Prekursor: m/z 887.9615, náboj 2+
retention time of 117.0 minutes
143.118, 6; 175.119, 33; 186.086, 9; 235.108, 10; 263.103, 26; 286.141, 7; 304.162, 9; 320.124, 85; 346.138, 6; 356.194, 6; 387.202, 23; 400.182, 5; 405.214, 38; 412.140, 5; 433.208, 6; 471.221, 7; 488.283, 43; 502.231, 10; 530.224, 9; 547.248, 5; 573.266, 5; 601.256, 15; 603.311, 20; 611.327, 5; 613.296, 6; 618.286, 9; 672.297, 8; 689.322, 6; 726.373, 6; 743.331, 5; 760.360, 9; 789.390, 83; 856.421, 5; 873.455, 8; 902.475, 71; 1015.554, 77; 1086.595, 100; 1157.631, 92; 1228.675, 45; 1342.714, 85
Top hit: FDGINAAALIWDAIER, probability 0.99
Modifications: none; Chemical formula: C81H123N21O24; Cleavages seen: 13 of 15; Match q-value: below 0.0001; Order not shown by the fragments: F1-D2, A13-I14
Marked peaks: 175.119 y1+; 304.162 y2+; 488.283 y4+; 603.311 y5+; 789.390 y6+; 902.475 y7+; 1015.554 y8+; 1086.595 y9+; 1157.631 y10+; 1228.675 y11+; 1342.714 y12+; 263.103 b2+; 320.124 b3+; 433.208 b4+; 547.248 b5+; 618.286 b6+; 689.322 b7+; 760.360 b8+; 873.455 b9+; 530.224 b5-NH3+; 601.256 b6-NH3+; 672.297 b7-NH3+; 743.331 b8-NH3+; 856.421 b9-NH3+; 235.108 a2+; 405.214 a4+; 186.086 int(NA); 286.141 int(DGI); 356.194 int(GINA); 400.182 int(DGIN)

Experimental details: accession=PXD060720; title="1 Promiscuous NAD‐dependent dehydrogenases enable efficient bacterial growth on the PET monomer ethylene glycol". Source organism: Paracoccus denitrificans SD1. Cell pellets lysed in detergent with heat and sonication, reduced (TCEP), alkylated (iodoacetamide), SP3 cleanup and tryptic digest, C18 desalting; nanoLC C18 reversed-phase, Orbitrap, data-independent acquisition. Sample conditions: material: cells. Proteolysis: trypsin. Spectra were acquired by HCD fragmentation; the instrument was Orbitrap Exploris 480.